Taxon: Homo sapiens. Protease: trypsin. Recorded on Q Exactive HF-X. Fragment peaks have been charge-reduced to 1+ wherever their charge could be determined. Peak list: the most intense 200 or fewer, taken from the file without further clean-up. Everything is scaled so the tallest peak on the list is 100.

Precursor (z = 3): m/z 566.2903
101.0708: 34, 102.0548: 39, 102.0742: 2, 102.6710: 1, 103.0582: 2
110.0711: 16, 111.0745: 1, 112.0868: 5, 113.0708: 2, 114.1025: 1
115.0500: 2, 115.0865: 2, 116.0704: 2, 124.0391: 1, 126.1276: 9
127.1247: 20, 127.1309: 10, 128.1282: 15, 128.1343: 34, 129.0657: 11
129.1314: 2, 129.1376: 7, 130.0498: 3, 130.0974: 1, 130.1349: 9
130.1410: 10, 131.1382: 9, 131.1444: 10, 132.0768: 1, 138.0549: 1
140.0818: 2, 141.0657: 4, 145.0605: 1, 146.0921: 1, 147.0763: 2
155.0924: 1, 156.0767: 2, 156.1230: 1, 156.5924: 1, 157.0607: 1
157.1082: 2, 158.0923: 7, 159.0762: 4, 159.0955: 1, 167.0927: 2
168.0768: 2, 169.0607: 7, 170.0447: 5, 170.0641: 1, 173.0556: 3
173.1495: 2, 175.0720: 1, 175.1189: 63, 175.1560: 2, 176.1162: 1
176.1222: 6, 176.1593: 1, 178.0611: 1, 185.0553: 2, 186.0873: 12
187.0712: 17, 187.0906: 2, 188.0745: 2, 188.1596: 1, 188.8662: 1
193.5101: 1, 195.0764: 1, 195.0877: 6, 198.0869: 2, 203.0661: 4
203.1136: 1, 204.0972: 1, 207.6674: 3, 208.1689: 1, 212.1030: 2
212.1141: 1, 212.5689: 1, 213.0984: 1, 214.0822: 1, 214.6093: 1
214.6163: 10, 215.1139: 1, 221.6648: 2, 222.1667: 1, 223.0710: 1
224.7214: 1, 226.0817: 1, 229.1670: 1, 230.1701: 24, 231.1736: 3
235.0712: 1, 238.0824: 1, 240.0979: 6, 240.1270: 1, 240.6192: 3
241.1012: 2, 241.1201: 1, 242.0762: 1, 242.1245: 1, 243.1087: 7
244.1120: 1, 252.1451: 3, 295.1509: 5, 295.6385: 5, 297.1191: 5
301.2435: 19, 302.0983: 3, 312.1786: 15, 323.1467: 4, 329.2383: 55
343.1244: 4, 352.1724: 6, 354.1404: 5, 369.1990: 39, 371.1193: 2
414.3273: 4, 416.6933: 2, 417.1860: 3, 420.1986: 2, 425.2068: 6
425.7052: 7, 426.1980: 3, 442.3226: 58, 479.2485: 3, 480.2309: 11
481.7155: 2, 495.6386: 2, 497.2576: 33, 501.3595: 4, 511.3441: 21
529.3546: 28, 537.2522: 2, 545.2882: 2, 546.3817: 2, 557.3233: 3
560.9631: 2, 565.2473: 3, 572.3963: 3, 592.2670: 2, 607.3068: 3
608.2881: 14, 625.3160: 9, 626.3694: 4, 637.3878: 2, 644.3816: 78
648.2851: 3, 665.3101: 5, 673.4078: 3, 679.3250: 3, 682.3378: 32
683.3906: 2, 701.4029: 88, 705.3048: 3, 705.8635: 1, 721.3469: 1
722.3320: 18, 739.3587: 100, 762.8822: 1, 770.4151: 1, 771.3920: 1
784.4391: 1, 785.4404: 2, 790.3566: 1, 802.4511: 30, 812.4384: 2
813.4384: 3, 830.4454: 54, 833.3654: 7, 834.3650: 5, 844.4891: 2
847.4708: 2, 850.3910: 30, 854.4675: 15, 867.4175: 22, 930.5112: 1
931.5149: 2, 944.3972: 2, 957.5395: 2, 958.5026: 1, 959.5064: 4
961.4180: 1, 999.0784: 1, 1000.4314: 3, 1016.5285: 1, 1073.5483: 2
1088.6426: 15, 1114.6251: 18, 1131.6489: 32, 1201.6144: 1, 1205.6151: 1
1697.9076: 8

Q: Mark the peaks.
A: 101.07 [Imm-Q]; 102.05 [Imm-E]; 102.07 [Imm-Q+i]; 103.06 [Imm-E+i]; 110.07 [Imm-H]; 111.07 [Imm-H+i]; 112.09 [Imm-R-NH3]; 115.05 [int GG]; 126.13 [reporter]; 127.12 [reporter]; 127.13 [reporter]; 128.13 [reporter]; 128.13 [reporter]; 129.13 [reporter]; 129.14 [reporter]; 130.13 [reporter]; 130.14 [reporter]; 131.14 [reporter]; 131.14 [reporter]; 145.06 [int DG-CO]; 156.59 [y(2)^2]; 157.11 [y(1)-H2O]; 158.09 [y(1)-NH3]; 159.08 [int GE-CO]; 159.10 [y(1)-NH3+i]; 167.09 [int GH-CO]; 169.06 [int GE-H2O]; 170.06 [int GE-H2O+i]; 173.06 [int DG]; 175.07 [int SD-CO]; 175.12 [y(1)]; 176.12 [y(1)+i]; 185.06 [int SD-H2O]; 186.09 [int QG]; 187.07 [int GE]; 187.09 [int QG+i]; 188.07 [int GE+i]; 195.09 [int GH]; 203.07 [int SD]; 230.17 [cleaved tag]; 231.17 [cleaved tag+i]; 240.62 [y(4)-NH3^2]; 241.12 [y(4)-NH3^2+i]; 243.11 [int QGG]; 244.11 [int QGG+i]; 295.15 [y(2)-NH3]; 301.24 [a(1)]; 302.10 [int DGE]; 312.18 [y(2)]; 323.15 [int QGH]; 329.24 [b(1)]; 352.17 [y(3)-NH3]; 369.20 [y(3)]; 414.33 [a(2)]; 442.32 [b(2)]; 479.25 [y(4)-H2O]; 480.23 [y(4)-NH3]; 497.26 [y(4)]; 501.36 [a(3)]; 511.34 [b(3)-H2O]; 529.35 [b(3)]; 608.29 [y(5)-NH3]; 625.32 [y(5)]; 626.37 [b(4)-H2O]; 644.38 [b(4)]; 665.31 [y(6)-NH3]; 673.41 [a(5)]; 682.34 [y(6)]; 683.39 [b(5)-H2O]; 701.40 [b(5)]; 722.33 [y(7)-NH3]; 739.36 [y(7)]; 802.45 [a(6)]; 812.44 [b(6)-H2O]; 830.45 [b(6)]; 850.39 [y(8)-NH3]; 867.42 [y(8)]; 930.51 [a(7)]; 958.50 [b(7)]

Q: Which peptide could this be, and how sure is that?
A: (tmt)-VISDGEQGGQQGHR (secure, 99%)

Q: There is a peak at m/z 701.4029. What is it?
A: For m/z 701.4029, the assignment is b(5): the first 5 residues (VISDG), charge 1+.

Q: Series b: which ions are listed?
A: b1, b2, b3, b4, b5, b6 and b7.

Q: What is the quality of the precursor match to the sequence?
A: By calculation the m/z is 566.2903, which means an error of 0.0 ppm.

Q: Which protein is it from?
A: Solute carrier family 38 member 10 (SLC38A10, Q9HBR0), residues 963 to 976.